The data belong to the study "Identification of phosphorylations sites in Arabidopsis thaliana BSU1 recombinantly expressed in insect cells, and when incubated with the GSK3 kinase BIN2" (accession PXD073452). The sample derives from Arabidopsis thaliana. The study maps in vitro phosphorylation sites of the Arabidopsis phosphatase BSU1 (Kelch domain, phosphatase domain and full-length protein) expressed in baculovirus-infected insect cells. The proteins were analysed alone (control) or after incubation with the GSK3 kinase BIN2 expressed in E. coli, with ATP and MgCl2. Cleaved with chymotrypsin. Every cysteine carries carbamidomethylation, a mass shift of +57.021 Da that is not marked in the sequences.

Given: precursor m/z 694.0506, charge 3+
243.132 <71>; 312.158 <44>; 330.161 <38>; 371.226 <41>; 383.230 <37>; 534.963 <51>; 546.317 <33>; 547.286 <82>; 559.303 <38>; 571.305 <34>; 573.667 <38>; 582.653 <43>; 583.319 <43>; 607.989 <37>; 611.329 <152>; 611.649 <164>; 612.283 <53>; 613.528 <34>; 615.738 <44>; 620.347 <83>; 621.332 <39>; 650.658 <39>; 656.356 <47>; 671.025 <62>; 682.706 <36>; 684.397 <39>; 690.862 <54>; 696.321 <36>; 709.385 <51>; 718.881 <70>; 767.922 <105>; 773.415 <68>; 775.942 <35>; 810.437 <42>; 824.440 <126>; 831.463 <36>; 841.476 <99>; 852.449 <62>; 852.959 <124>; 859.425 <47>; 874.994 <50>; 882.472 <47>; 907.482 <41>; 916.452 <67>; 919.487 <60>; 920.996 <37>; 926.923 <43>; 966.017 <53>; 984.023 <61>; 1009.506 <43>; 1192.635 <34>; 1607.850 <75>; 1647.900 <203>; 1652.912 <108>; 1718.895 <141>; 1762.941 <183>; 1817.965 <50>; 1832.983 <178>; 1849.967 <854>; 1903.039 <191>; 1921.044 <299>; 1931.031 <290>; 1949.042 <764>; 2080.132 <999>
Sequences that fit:
* LESVGKGAVHDVKDVLDSVL	99%
Calculated mass: 2079.1212 Da
Precursor error: +4.2 ppm
Source protein: Dermcidin (DCD, P81605)
Cleavage: one end was not made by the enzyme
Order taken from the database: V4-V9, H10-D11, K13-V15
Peak identities:
243.132 <71> "b2"; 312.158 <44> "b3-18"; 330.161 <38> "b3"; 371.226 <41> "?"; 383.230 <37> "?"; 534.963 <51> "?"; 546.317 <33> "y5"; 547.286 <82> "b11^2"; 559.303 <38> "?"; 571.305 <34> "?"; 573.667 <38> "?"; 582.653 <43> "?"; 583.319 <43> "?"; 607.989 <37> "?"; 611.329 <152> "y11-18^2"; 611.649 <164> "?"; 612.283 <53> "?"; 613.528 <34> "?"; 615.738 <44> "?"; 620.347 <83> "?"; 621.332 <39> "?"; 650.658 <39> "?"; 656.356 <47> "y19^3"; 671.025 <62> "?"; 682.706 <36> "?"; 684.397 <39> "?"; 690.862 <54> "?"; 696.321 <36> "?"; 709.385 <51> "b14-18^2"; 718.881 <70> "?"; 767.922 <105> "b15^2"; 773.415 <68> "?"; 775.942 <35> "?"; 810.437 <42> "?"; 824.440 <126> "b9-17"; 831.463 <36> "?"; 841.476 <99> "b9"; 852.449 <62> "?"; 852.959 <124> "?"; 859.425 <47> "?"; 874.994 <50> "?"; 882.472 <47> "?"; 907.482 <41> "?"; 916.452 <67> "?"; 919.487 <60> "y18^2"; 920.996 <37> "?"; 926.923 <43> "?"; 966.017 <53> "b19-18^2"; 984.023 <61> "y19^2"; 1009.506 <43> "?"; 1192.635 <34> "b12"; 1607.850 <75> "?"; 1647.900 <203> "b16"; 1652.912 <108> "?"; 1718.895 <141> "?"; 1762.941 <183> "b17"; 1817.965 <50> "?"; 1832.983 <178> "?"; 1849.967 <854> "b18"; 1903.039 <191> "?"; 1921.044 <299> "a19"; 1931.031 <290> "b19-18"; 1949.042 <764> "b19"; 2080.132 <999> "parent"